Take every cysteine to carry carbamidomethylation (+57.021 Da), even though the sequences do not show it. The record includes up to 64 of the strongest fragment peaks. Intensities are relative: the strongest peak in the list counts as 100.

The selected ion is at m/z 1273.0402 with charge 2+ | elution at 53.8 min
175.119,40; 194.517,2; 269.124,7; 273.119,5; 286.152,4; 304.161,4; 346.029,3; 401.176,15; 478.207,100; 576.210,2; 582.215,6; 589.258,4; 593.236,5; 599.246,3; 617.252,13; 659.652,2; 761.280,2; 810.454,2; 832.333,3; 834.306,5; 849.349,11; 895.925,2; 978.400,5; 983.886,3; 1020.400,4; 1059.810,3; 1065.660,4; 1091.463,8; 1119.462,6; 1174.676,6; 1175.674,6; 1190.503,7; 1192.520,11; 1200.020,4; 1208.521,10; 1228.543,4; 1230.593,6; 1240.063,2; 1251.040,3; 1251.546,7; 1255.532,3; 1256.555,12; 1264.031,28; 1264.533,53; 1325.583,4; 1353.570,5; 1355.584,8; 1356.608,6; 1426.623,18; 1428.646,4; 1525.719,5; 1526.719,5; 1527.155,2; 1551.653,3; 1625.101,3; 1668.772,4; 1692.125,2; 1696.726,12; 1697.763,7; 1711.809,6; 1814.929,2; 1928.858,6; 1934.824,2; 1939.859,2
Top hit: ERDSEGCWVAYTLEQQDGMDR
ID confidence: 99%
PTMs: only the fixed ones
Molecular formula: C104H157N31O40S2
Theoretical neutral mass: 2544.0646 Da
Source protein: Integrin beta-2 (ITGB2, P05107)
Location: 664-684
Precursor neutral mass: 2544.066 Da
Order taken from the database: S4-E5, G6-C7, G18-D20
Identified fragments: 175.12 is y1, 478.21 is y4, 593.24 is y5, 849.35 is y7, 978.40 is y8, 1091.46 is y9, 1192.52 is y10, 1355.58 is y11, 1426.62 is y12, 1525.72 is y13, 1928.86 is y16, 1208.52 is y20²⁺, 286.15 is b2, 401.18 is b3, 617.25 is b5, 834.31 is b7, 1020.40 is b8, 1119.46 is b9, 1190.50 is b10, 1353.57 is b11, 1696.73 is b14, 273.12 is y2-NH3, 576.21 is y5-NH3, 832.33 is y7-NH3, 1200.02 is y20-NH3²⁺, 269.12 is b2-NH3, 599.25 is b5-H2O, 1934.82 is b16-H2O, 589.26 is a5, 1264.03 is parent-H2O²⁺, 1264.53 is parent-NH3²⁺, 1526.72 is y13 iso1

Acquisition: The analysed material came from Homo sapiens. Proteolytic enzyme: trypsin. Fragmentation by HCD.